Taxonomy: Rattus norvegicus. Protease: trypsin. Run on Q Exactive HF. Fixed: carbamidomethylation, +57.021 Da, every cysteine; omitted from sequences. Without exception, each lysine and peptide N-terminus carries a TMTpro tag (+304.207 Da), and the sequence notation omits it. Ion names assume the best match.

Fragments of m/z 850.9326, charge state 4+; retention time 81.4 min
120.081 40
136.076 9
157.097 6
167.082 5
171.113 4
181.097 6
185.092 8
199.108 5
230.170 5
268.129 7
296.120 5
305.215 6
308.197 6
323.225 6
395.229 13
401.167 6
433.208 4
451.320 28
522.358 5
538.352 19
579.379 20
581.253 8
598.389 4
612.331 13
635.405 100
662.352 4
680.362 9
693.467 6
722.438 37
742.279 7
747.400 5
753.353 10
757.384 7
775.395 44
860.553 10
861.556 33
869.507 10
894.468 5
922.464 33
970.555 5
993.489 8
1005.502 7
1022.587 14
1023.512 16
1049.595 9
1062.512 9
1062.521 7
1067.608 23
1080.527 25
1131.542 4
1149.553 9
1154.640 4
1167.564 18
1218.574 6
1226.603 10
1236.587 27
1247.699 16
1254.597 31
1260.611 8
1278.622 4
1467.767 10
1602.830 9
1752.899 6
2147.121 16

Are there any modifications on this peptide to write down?
Negative.

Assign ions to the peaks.
y3: 635.41
b4: 775.40
immonium F: 120.08
y4: 722.44
b5: 922.46
b9: 1254.60
y1: 451.32
b9-H2O: 1236.59
b7: 1080.53
y7: 1067.61
y2: 538.35
b8: 1167.56
y18: 2147.12
b6: 1023.51
int SPPL: 395.23
b3: 612.33
y5: 869.51
a9: 1226.60
y11: 1467.77
immonium Y: 136.08
b8-H2O: 1149.55
y7-H2O: 1049.60
int SP: 185.09
b7-H2O: 1062.52
b6-H2O: 1005.50
b4-H2O: 757.38
int TP-H2O: 181.10
int SP-CO: 157.10
int PPL: 308.20
y14: 1752.90
int PSES: 401.17
whole tag: 305.22
a4: 747.40
int SP-H2O: 167.08
int TP: 199.11
y6: 970.56
a5: 894.47
int SPTF: 433.21
int TP-CO: 171.11
y8: 1154.64

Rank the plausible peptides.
{"GYSYFTGSSPPLSPSTPSESPTFSPSK": "99%"}

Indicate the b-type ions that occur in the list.
b3, b4, b5, b6, b7, b8 and b9.

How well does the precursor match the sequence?
+0.2 ppm, based on a calculated m/z of 850.9325.